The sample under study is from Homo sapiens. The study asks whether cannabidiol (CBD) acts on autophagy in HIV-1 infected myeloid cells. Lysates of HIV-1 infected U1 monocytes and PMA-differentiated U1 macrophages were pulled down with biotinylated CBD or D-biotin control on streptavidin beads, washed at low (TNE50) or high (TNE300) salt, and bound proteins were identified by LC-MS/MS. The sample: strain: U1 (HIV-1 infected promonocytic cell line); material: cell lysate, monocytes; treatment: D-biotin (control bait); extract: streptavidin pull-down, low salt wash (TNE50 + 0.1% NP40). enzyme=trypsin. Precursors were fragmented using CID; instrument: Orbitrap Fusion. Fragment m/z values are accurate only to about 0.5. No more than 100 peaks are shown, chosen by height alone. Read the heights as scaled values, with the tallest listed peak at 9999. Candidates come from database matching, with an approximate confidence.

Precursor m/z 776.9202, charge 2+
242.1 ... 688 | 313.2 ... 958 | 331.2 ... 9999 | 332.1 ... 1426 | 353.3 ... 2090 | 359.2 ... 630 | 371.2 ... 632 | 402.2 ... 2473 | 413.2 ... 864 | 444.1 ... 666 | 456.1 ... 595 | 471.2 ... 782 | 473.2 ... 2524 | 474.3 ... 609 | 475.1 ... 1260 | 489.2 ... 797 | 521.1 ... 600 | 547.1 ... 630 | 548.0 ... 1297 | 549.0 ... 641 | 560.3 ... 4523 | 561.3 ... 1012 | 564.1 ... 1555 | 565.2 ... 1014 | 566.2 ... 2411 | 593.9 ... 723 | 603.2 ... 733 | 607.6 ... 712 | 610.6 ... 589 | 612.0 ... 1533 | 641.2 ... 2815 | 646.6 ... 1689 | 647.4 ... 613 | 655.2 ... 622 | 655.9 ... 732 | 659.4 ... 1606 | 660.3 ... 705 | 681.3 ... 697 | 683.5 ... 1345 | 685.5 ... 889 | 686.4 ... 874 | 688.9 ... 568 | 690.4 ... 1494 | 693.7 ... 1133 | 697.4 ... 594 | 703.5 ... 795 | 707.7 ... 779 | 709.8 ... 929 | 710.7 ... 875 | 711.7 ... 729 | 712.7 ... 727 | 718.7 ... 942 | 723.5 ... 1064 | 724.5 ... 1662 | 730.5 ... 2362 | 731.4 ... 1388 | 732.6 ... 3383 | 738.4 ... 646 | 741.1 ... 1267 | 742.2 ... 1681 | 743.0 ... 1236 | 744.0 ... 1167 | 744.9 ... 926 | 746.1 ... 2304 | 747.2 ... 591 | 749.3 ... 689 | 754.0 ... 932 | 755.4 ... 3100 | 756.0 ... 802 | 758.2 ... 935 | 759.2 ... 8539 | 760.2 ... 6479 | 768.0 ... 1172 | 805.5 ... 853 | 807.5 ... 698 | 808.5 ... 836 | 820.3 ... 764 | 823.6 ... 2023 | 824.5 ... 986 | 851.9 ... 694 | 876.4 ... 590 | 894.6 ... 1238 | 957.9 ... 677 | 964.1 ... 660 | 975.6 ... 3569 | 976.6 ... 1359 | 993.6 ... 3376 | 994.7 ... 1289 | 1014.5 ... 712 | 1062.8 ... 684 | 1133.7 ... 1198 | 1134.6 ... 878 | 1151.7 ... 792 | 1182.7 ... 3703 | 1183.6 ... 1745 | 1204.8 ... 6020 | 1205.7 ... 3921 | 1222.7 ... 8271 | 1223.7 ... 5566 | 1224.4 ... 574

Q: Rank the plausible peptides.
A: LASVPAGGAVAVSAAPGSA [confident, 99%]

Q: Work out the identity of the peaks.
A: {"313.2": "y4-H2O+", "331.2": "y4+", "353.3": "b4-H2O+", "371.2": "b4+", "402.2": "y5+", "473.2": "y6+", "474.3": "y6+ isotope", "560.3": "y7+", "561.3": "y7+ isotope", "659.4": "y8+", "660.3": "y8+ isotope", "724.5": "b9+", "730.5": "y9+", "731.4": "y9+ isotope", "768.0": "precursor-H2O++", "805.5": "b10-H2O+", "823.6": "b10+", "824.5": "b10+ isotope", "894.6": "b11+", "975.6": "b12-H2O+", "976.6": "b12-H2O+ isotope", "993.6": "b12+", "994.7": "b12+ isotope", "1014.5": "y13+", "1133.7": "b14-H2O+", "1134.6": "b14-H2O+ isotope", "1151.7": "b14+", "1182.7": "y15+", "1183.6": "y15+ isotope", "1204.8": "b15-H2O+", "1205.7": "b15-H2O+ isotope", "1222.7": "b15+", "1223.7": "b15+ isotope"}

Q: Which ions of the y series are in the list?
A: y4, y5, y6, y7, y8, y9, y13 and y15.